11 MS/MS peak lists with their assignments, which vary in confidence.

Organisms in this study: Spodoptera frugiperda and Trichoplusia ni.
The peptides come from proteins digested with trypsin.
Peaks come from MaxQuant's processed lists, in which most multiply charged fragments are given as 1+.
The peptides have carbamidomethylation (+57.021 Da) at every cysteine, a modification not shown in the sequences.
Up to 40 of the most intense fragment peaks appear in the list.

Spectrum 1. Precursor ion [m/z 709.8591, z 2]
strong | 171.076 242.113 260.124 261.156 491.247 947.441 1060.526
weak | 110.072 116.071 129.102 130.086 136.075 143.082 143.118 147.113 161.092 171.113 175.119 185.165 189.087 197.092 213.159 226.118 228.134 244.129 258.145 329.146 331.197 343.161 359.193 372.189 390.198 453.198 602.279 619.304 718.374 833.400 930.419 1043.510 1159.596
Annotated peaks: 147.113: y1, 261.156: y2, 390.198: y3, 491.247: y4, 619.304: y5, 718.374: y6, 833.400: y7, 947.441: y8, 1060.526: y9, 1159.596: y10, 189.087: b2, 260.124: b3, 359.193: b4, 129.102: y1-H2O, 130.086: y1-NH3, 244.129: y2-NH3, 372.189: y3-H2O, 602.279: y5-NH3, 930.419: y8-NH3, 1043.510: y9-NH3, 171.076: b2-H2O, 242.113: b3-H2O, 161.092: a2, 331.197: a4, 143.118: int. AV-CO, 171.113: int. AV, 185.165: int. VL-CO, 213.159: int. VL, 228.134: int. LN, 258.145: int. SAV, 329.146: int. NDV, 343.161: int. LND
Assignment: TSAVLNDVQTENK
Probability: 0.99

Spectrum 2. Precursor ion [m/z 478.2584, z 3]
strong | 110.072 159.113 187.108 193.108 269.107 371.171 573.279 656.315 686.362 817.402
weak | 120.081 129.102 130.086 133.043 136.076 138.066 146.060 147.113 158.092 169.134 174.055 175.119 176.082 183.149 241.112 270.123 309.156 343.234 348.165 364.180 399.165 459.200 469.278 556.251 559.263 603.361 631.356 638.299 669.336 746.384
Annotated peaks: 147.113: y1, 343.234: y3, 631.356: b5, 129.102: y1-H2O, 130.086: y1-NH3, 603.361: a5, 133.043: immonium C(cam), 136.076: immonium Y
Assignment: ITRPYLDACPVK
Probability: 0.90

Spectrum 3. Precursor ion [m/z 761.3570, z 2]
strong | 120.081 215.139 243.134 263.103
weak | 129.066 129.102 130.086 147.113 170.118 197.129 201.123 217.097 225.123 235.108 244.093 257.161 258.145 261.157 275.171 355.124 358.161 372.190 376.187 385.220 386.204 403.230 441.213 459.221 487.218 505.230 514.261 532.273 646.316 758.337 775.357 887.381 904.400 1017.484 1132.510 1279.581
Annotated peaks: 147.113: y1, 275.171: y2, 403.230: y3, 532.273: y4, 646.316: y5, 775.357: y6, 904.400: y7, 1017.484: y8, 1132.510: y9, 1279.581: y10, 243.134: b2, 505.230: b4, 129.102: y1-H2O, 130.086: y1-NH3, 257.161: y2-H2O, 258.145: y2-NH3, 385.220: y3-H2O, 386.204: y3-NH3, 514.261: y4-H2O, 758.337: y6-NH3, 887.381: y7-NH3, 225.123: b2-H2O, 372.190: b3-H2O, 487.218: b4-H2O, 215.139: a2, 235.108: int. FD-CO, 244.093: int. EN, 263.103: int. FD, 358.161: int. DLE, 376.187: int. IFD, 120.081: immonium F
Assignment: EIFDLEENEQQK
Probability: 0.99

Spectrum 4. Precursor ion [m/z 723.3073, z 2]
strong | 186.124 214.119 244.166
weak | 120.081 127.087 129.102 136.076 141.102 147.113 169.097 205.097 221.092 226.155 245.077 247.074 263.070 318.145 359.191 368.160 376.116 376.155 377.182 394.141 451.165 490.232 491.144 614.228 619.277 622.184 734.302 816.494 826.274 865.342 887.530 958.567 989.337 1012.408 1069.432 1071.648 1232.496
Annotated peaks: 147.113: y1, 244.166: y2, 359.191: y3, 490.232: y4, 619.277: y5, 734.302: y6, 865.342: y7, 1012.408: y8, 1069.432: y9, 1232.496: y10, 214.119: b2, 377.182: b3, 129.102: y1-H2O, 226.155: y2-H2O, 186.124: a2, 205.097: int. GF, 221.092: int. YG, 245.077: int. DE, 247.074: int. MD, 368.160: int. YGF, 376.116: int. MDE, 394.141: int. FMD, 451.165: int. GFMD, 491.144: int. DEMD, 120.081: immonium F, 136.076: immonium Y
Assignment: NVYGFMDEMDPK
Probability: 0.99

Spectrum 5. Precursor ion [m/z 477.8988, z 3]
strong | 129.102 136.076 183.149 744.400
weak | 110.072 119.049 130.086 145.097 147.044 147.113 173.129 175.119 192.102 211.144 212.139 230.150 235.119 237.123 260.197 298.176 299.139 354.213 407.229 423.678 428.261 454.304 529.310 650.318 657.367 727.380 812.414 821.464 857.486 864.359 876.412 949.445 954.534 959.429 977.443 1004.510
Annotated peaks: 147.113: y1, 260.197: y2, 407.229: y3, 650.318: y5, 876.412: y7, 1004.510: y8, 129.102: y1-H2O, 130.086: y1-NH3, 812.414: y7-CH4SO, 299.139: a2, 136.076: immonium Y
Assignment: YYTKPENEM(ox)LK
Probability: 0.99

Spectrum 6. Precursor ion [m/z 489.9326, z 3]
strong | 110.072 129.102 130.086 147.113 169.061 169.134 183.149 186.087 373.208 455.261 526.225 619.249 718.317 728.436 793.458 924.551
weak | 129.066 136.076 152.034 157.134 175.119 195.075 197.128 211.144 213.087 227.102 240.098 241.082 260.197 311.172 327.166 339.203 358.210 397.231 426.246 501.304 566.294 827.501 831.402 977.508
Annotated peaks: 147.113: y1, 373.208: y3, 501.304: y4, 728.436: y6, 827.501: y7, 924.551: y8, 129.102: y1-H2O, 130.086: y1-NH3, 240.098: b2-H2O, 241.082: b2-NH3, 526.225: b5-H2O, 311.172: int. PVN
Assignment: QEQSAPVNLKPEK
Probability: 0.99

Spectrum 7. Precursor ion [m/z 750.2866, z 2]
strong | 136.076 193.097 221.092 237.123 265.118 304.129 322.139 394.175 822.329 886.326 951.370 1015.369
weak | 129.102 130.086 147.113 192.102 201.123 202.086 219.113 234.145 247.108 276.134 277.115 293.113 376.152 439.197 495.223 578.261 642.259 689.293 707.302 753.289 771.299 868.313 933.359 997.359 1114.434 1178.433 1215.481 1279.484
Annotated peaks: 147.113: y1, 234.145: y2, 394.175: y3, 495.223: y4, 642.259: y5, 771.299: y6, 886.326: y7, 1015.369: y8, 1178.433: y9, 1279.484: y10, 221.092: b2, 322.139: b3, 129.102: y1-H2O, 130.086: y1-NH3, 578.261: y5-CH4SO, 707.302: y6-CH4SO, 753.289: y6-H2O, 822.329: y7-CH4SO, 868.313: y7-H2O, 951.370: y8-CH4SO, 997.359: y8-H2O, 1114.434: y9-CH4SO, 1215.481: y10-CH4SO, 304.129: b3-H2O, 193.097: a2, 237.123: int. YT-CO, 247.108: int. YT-H2O, 265.118: int. YT, 293.113: int. YE, 136.076: immonium Y
Assignment: GYTYEDEM(ox)TCSK
Probability: 0.99

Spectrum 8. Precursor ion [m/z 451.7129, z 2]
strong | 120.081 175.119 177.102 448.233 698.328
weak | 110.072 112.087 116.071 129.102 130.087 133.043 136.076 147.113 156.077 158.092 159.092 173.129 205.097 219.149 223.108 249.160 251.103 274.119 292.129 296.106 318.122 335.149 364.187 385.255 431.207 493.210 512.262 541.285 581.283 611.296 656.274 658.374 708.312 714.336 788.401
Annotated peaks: 175.119: y1, 335.149: y2, 448.233: y3, 611.296: y4, 698.328: y5, 205.097: b2, 292.129: b3, 158.092: y1-NH3, 318.122: y2-NH3, 431.207: y3-NH3, 274.119: b3-H2O, 177.102: a2, 223.108: int. SY-CO, 251.103: int. SY, 364.187: int. SYI, 112.087: immonium R-NH3, 120.081: immonium F, 133.043: immonium C(cam), 136.076: immonium Y
Assignment: GFSYICR
Probability: 0.98

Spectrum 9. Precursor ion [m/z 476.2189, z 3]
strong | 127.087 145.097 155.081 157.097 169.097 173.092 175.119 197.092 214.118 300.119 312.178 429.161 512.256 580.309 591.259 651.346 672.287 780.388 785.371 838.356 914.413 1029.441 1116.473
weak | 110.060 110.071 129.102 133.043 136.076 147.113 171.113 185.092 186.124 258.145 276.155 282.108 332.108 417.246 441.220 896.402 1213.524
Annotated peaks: 175.119: y1, 312.178: y2, 441.220: y3, 512.256: y4, 672.287: y5, 785.371: y6, 914.413: y7, 1029.441: y8, 1116.473: y9, 1213.524: y10, 214.118: b2, 896.402: y7-H2O, 197.092: b2-NH3, 186.124: a2, 157.097: int. PS-CO, 185.092: int. PS, 282.108: int. PSD-H2O, 300.119: int. PSD, 332.108: int. SDE, 429.161: int. PSDE, 110.071: immonium H, 133.043: immonium C(cam)
Assignment: VNPSDELCAEHR
Probability: 0.99

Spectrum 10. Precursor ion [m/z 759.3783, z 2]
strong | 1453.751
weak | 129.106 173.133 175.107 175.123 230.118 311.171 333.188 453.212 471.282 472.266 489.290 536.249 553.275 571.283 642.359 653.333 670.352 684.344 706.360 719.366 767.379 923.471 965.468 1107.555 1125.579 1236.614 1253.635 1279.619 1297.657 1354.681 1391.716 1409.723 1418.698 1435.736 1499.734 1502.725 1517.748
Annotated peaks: 489.290: y4, 1418.698: y13, 571.283: b6, 670.352: b7, 471.282: y4-H2O, 472.266: y4-NH3, 684.344: y6-NH3, 1125.579: y11-CH4SO, 1253.635: y12-CH4SO, 1354.681: y13-CH4SO, 311.171: b3-H2O, 553.275: b6-H2O, 653.333: b7-NH3, 965.468: b10-CH4SO, 642.359: a7, 1517.748: precursor
Assignment: VTQGQGVM(ox)PDGTRR
Probability: 0.90

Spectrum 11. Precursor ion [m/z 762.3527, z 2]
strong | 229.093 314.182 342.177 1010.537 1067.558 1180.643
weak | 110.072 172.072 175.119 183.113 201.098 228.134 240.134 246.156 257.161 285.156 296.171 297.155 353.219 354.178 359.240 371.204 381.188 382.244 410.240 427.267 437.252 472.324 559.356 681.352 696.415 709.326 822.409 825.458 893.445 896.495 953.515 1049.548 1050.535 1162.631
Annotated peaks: 175.119: y1, 681.352: y5
Assignment: QEQDDNIYETLR
Probability: 0.60